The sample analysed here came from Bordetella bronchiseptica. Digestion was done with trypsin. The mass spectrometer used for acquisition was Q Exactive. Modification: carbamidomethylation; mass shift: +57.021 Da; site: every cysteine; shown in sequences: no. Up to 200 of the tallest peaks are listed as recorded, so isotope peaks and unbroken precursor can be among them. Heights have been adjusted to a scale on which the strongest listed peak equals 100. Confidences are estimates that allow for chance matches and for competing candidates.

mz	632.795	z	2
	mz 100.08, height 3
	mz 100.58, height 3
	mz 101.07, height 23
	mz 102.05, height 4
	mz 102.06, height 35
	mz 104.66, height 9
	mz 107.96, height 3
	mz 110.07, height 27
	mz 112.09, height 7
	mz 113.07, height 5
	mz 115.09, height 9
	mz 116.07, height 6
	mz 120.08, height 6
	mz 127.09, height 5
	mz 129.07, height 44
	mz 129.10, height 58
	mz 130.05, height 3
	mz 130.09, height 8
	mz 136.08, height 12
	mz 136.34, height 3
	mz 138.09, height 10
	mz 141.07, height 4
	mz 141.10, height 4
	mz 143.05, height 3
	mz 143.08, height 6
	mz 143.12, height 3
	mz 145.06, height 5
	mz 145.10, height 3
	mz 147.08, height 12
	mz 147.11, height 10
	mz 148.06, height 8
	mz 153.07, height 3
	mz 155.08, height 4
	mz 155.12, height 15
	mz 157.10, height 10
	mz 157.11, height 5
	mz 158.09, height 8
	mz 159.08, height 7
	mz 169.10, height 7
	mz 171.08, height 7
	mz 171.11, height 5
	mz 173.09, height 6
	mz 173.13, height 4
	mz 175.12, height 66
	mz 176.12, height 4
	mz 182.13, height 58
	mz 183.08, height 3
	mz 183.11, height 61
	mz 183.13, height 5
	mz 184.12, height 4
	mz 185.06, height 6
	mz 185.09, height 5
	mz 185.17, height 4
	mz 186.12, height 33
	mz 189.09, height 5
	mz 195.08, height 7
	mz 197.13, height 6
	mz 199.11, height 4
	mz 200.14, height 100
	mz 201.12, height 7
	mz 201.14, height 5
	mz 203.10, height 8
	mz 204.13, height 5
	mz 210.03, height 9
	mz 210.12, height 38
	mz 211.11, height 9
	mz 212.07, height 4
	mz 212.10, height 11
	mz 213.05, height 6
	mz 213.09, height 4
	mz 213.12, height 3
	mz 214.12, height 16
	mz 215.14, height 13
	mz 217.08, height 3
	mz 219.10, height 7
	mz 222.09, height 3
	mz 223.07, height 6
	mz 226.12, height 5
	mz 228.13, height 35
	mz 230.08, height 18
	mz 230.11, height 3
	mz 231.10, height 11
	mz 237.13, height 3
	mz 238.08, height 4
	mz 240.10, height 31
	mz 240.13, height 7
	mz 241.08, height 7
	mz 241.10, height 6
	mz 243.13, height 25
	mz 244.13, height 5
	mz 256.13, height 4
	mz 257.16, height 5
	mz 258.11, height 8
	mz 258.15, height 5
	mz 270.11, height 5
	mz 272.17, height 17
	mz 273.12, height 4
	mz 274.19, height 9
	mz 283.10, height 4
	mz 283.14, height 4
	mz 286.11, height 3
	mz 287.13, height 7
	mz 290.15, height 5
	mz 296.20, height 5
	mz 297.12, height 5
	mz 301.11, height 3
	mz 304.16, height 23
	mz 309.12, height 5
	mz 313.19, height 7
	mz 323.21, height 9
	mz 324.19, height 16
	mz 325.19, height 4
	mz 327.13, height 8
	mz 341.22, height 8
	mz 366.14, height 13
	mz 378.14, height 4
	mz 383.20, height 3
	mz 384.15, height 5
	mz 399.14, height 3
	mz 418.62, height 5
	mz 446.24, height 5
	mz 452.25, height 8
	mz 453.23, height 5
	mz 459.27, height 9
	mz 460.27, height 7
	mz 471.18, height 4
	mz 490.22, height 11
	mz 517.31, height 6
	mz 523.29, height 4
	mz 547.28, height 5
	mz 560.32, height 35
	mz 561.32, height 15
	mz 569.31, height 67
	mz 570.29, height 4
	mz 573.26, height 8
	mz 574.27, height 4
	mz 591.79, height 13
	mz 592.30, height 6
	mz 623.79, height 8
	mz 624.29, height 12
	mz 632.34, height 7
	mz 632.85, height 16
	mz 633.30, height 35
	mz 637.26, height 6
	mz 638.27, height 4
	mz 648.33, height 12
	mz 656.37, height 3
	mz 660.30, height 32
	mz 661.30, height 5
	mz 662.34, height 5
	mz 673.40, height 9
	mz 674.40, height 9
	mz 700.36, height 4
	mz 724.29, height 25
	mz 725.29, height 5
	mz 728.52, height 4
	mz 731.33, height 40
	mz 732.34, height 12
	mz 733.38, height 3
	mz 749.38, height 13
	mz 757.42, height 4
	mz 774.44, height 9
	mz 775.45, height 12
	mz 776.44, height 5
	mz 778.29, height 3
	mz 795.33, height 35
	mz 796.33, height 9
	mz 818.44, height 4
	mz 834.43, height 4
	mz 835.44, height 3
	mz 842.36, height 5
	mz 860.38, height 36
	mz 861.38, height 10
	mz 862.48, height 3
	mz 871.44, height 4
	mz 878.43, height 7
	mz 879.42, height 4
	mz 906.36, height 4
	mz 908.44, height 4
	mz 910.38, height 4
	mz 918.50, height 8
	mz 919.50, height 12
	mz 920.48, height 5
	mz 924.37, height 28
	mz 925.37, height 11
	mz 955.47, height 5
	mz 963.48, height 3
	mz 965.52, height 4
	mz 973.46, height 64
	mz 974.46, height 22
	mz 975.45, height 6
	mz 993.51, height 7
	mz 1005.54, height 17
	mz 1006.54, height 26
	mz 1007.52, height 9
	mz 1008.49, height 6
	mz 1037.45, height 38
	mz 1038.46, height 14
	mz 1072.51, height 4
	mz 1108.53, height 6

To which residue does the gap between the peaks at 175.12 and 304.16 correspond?
A residue mass of 129.04, that of glutamate (E), matches the observed gap of 129.04.

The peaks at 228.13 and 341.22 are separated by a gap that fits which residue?
Difference 113.09, in line with leucine or isoleucine (L/I) (residue mass 113.08).

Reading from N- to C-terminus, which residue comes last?
Arginine, written R.

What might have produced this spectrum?
QVLEASM(ox)GEER 99%

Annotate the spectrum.
y1 at 175.12 | y2 at 304.16 | y4 at 490.22 | y5 at 637.26 | y6 at 724.29 | y7 at 795.33 | y8 at 924.37 | y9 at 1037.45 | b2 at 228.13 | b3 at 341.22 | y1-18 at 157.11 | y1-17 at 158.09 | y2-17 at 287.13 | y5-64 at 573.26 | y6-64 at 660.30 | y7-64 at 731.33 | y8-64 at 860.38 | y8-18 at 906.36 | y9-64 at 973.46 | b2-18 at 210.12 | b2-17 at 211.11 | b3-18 at 323.21 | b3-17 at 324.19 | b4-18 at 452.25 | b4-17 at 453.23 | b5-18 at 523.29 | a1 at 101.07 | a2 at 200.14 | p-18^2 at 623.79 | Imm-E at 102.06 | Imm-R-17 at 112.09 | y1 isotope at 176.12 | a2 isotope at 201.14 | b3-17 isotope at 325.19 | y5-64 isotope at 574.27 | p-18^2 isotope at 624.29 | y5 isotope at 638.27 | y6-64 isotope at 661.30 | y6 isotope at 725.29 | y7-64 isotope at 732.34 | y7 isotope at 796.33 | y8-64 isotope at 861.38 | y8 isotope at 925.37 | y9-64 isotope at 974.46 | y9-64 2nd isotope at 975.45 | y9 isotope at 1038.46
Likely also present: EQSGSTITGQVR (2+), giving b2 at 258.11 | y2 at 274.19 | y4 at 459.27 | y5 at 560.32 | y6 at 673.40 | y7 at 774.44 | y9 at 918.50 | y10 at 1005.54